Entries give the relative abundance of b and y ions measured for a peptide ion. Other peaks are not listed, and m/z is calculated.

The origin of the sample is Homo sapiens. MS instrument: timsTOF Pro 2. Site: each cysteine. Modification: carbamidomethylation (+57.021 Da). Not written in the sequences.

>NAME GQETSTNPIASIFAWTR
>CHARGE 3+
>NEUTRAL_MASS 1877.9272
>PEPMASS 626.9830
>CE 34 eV
276.167 31% "y2"
315.130 31% "b3"
416.178 34% "b4"
462.246 32% "y3"
503.210 12% "b5"
533.283 40% "y4"
581.324 28% "y10^2"
604.257 13% "b6"
680.352 70% "y5"
718.300 69% "b7"
793.436 21% "y6"
815.353 15% "b8"
880.468 100% "y7"
928.437 23% "b9"
951.505 99% "y8"
999.474 7% "b10"
1064.589 14% "y9"
1086.506 17% "b11"
1161.641 28% "y10"
1346.659 13% "b13"
//

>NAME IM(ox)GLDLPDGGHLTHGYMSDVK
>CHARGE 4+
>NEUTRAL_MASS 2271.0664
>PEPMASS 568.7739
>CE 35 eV
246.181 32% "y2"
318.148 91% "b3"
431.232 73% "b4"
448.240 83% "y4"
519.240 76% "y9^2"
546.259 60% "b5"
579.281 38% "y5"
618.308 45% "b12^2"
644.311 47% "y11^2"
659.343 50% "b6"
672.822 45% "y12^2"
701.333 57% "y13^2"
742.344 71% "y6"
758.846 62% "y14^2"
765.872 40% "b15^2"
799.365 36% "y7"
807.372 100% "y15^2"
936.424 51% "y8"
1037.472 51% "y9"
1150.556 16% "y10"
1401.658 48% "y13"
//

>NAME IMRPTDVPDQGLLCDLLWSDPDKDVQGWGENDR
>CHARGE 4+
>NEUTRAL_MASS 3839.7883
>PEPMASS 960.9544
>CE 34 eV
404.189 36% "y3"
533.231 54% "y4"
577.287 54% "b10^2"
590.253 27% "y5"
662.340 89% "b12^2"
718.882 52% "b13^2"
758.345 65% "y13^2"
776.332 42% "y6"
798.897 55% "b14^2"
813.429 37% "b7"
815.858 100% "y14^2"
833.354 39% "y7"
859.374 37% "y15^2"
912.953 38% "b16^2"
952.414 12% "y16^2"
961.412 27% "y8"
969.495 40% "b17^2"
1008.956 47% "y17^2"
1025.508 28% "b9"
1062.534 52% "b18^2"
1123.011 41% "y19^2"
1203.027 49% "y20^2"
1210.589 23% "b11"
1259.569 41% "y21^2"
1344.622 26% "y23^2"
1391.165 50% "b24^2"
//

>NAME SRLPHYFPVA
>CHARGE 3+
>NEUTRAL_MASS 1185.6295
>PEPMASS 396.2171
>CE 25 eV
244.140 82% "b2"
296.172 86% "b5^2"
357.224 36% "b3"
377.703 100% "b6^2"
451.238 76% "b7^2"
454.277 46% "b4"
499.764 64% "b8^2"
591.336 52% "b5"
754.399 53% "b6"
901.468 54% "b7"
//

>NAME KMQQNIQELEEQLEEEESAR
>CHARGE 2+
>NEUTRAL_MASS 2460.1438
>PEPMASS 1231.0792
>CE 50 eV
591.273 100% "y5"
630.303 67% "b5"
720.316 11% "y6"
743.387 11% "b6"
849.358 87% "y7"
1242.615 21% "b10"
1371.657 55% "b11"
1461.670 52% "y12"
//

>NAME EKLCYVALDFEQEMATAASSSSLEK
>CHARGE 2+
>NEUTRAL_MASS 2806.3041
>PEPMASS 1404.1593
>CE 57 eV
808.405 100% "y8"
879.442 93% "y9"
977.512 36% "b8"
1092.539 9% "b9"
1239.608 54% "b10"
//

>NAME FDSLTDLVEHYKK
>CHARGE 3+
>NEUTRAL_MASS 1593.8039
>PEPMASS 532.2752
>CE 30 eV
263.103 33% "b2"
350.135 56% "b3"
352.690 63% "y5^2"
438.271 46% "y3"
516.280 61% "y8^2"
564.266 74% "b5"
566.803 53% "y9^2"
575.330 64% "y4"
623.346 87% "y10^2"
666.862 53% "y11^2"
679.293 48% "b6"
704.373 42% "y5"
724.375 58% "y12^2"
724.856 100% "b12^2"
803.441 44% "y6"
916.525 39% "y7"
1031.552 54% "y8"
1132.600 49% "y9"
1245.684 27% "y10"
//

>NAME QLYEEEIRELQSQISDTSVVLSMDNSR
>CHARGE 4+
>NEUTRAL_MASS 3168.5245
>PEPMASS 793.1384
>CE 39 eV
242.150 7% "b2"
376.194 3% "y3"
405.213 5% "b3"
411.692 8% "y7^2"
461.227 6% "y8^2"
491.221 11% "y4"
510.761 5% "y9^2"
534.256 4% "b4"
554.277 3% "y10^2"
595.788 7% "b9^2"
622.261 23% "y5"
652.330 2% "b10^2"
663.298 3% "b5"
705.830 6% "y13^2"
709.293 100% "y6"
716.359 6% "b11^2"
759.875 5% "b12^2"
762.372 6% "y14^2"
792.341 10% "b6"
822.377 70% "y7"
823.905 6% "b13^2"
826.401 3% "y15^2"
880.447 7% "b14^2"
905.425 3% "b7"
921.446 21% "y8"
923.963 6% "b15^2"
981.476 6% "b16^2"
990.489 5% "y18^2"
1020.514 7% "y9"
1032.000 1% "b17^2"
1055.010 5% "y19^2"
1061.526 2% "b8"
1075.516 6% "b18^2"
1107.546 5% "y10"
1125.050 5% "b19^2"
1189.603 6% "y21^2"
1190.569 4% "b9"
1208.594 4% "y11"
1303.653 1% "b10"
1323.621 3% "y12"
1431.711 9% "b11"
1518.743 2% "b12"
1646.802 3% "b13"
//

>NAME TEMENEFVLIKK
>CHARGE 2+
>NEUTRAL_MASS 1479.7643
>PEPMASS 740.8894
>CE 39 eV
231.098 51% "b2"
275.208 40% "y2"
362.138 18% "b3"
388.292 36% "y3"
491.181 54% "b4"
501.376 32% "y4"
600.444 65% "y5"
605.224 32% "b5"
734.266 32% "b6"
747.513 100% "y6"
876.555 28% "y7"
881.335 6% "b7"
980.403 19% "b8"
990.598 90% "y8"
1093.487 51% "b9"
1119.641 90% "y9"
1206.571 13% "b10"
1250.681 16% "y10"
1379.724 21% "y11"
//

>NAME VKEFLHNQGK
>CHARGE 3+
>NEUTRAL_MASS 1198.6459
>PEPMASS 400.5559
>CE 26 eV
228.171 14% "b2"
292.151 100% "y5^2"
332.193 41% "y3"
348.693 76% "y6^2"
377.716 98% "b6^2"
422.227 53% "y7^2"
446.236 54% "y4"
486.749 70% "y8^2"
550.796 70% "y9^2"
583.295 73% "y5"
617.366 65% "b5"
696.379 53% "y6"
843.447 50% "y7"
972.490 54% "y8"
//

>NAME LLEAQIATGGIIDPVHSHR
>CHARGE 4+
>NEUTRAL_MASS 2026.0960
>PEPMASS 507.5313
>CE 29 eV
268.638 34% "y4^2"
312.178 13% "y2"
318.172 33% "y5^2"
356.218 47% "b3"
366.699 38% "y6^2"
399.210 28% "y3"
424.212 57% "y7^2"
427.255 30% "b4"
480.754 30% "y8^2"
536.269 31% "y4"
537.296 44% "y9^2"
555.314 37% "b5"
565.807 22% "y10^2"
594.318 32% "y11^2"
635.337 57% "y5"
644.841 63% "y12^2"
668.398 48% "b6"
680.360 69% "y13^2"
732.390 100% "y6"
736.902 29% "y14^2"
739.435 36% "b7"
800.931 23% "y15^2"
840.483 8% "b8"
847.417 80% "y7"
954.525 27% "b10"
960.501 47% "y8"
1073.585 3% "y9"
1130.607 15% "y10"
1187.628 15% "y11"
1359.713 28% "y13"
//

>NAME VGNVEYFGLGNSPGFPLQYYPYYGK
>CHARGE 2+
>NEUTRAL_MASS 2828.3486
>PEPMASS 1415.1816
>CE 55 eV
499.251 64% "b5"
530.261 10% "y4"
627.314 52% "y5"
662.314 78% "b6"
790.377 97% "y6"
809.383 98% "b7"
979.488 47% "b9"
1036.510 26% "b10"
1237.585 100% "b12"
1291.636 34% "y10"
1592.778 49% "y13"
//

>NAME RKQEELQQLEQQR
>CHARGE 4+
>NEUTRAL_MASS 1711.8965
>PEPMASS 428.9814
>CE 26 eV
207.135 4% "b3^2"
392.719 78% "b6^2"
431.236 37% "y3"
456.749 58% "b7^2"
520.778 100% "b8^2"
542.305 45% "b4"
560.279 53% "y4"
577.320 31% "b9^2"
671.347 38% "b5"
673.363 28% "y5"
784.431 46% "b6"
912.490 28% "b7"
//